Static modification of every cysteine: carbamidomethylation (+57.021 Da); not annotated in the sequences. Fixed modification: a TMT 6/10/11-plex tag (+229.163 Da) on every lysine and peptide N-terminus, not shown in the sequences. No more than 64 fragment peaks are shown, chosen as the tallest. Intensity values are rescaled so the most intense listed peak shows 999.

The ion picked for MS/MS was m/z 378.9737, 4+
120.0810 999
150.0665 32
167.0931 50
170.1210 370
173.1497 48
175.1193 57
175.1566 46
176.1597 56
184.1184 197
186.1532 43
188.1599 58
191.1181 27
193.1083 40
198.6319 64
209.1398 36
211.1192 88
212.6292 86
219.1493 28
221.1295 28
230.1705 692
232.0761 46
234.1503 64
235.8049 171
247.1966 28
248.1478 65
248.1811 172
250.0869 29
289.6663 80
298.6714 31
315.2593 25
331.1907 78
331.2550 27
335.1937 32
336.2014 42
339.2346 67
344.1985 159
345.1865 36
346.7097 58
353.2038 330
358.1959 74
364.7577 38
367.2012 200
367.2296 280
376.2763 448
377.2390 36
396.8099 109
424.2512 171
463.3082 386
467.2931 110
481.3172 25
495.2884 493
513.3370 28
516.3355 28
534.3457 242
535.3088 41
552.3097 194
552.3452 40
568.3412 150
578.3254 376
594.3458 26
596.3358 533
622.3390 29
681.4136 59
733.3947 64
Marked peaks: 376.28 (y1 +K); 463.31 (y2 +S); 534.35 (y3 +A); 681.41 (y4 +F); 367.23 (b1 +H); 184.12 (b1²⁺); 424.25 (b2 +G); 212.63 (b2²⁺); 495.29 (b3 +A); 248.15 (b3²⁺); 596.34 (b4 +T); 298.67 (b4²⁺); 733.39 (b5 +H); 367.20 (b5²⁺); 516.34 (y3-H2O); 578.33 (b4-H2O); 289.67 (b4-H2O²⁺); 358.20 (b5-H2O²⁺); 339.23 (a1); 467.29 (a3); 568.34 (a4); 120.08 (Imm-F); 230.17 (cleaved tag)
What it could be:
1. HGATHVFASK (99%)
Chemical formula: C63[13C]8H111N17[15N]2O17; Calculated mass: 1511.8614 Da; Precursor error: +2.8 ppm; Bonds covered: 9 of 9; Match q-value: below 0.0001; Protein: SWI/SNF-related matrix-associated actin-dependent regulator of chromatin subfamily A member 5 (Smarca5, Q91ZW3); Location: 655-664; Species: Mus musculus; Order not fixed by the main ion series: none

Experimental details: organism=Mus musculus. The sample: material: spinal cord, Triton X-100 insoluble fraction; extract: 0.5% Triton X-100 insoluble fraction. Proteolysis was carried out with trypsin. The peptides were measured on Orbitrap Fusion Lumos.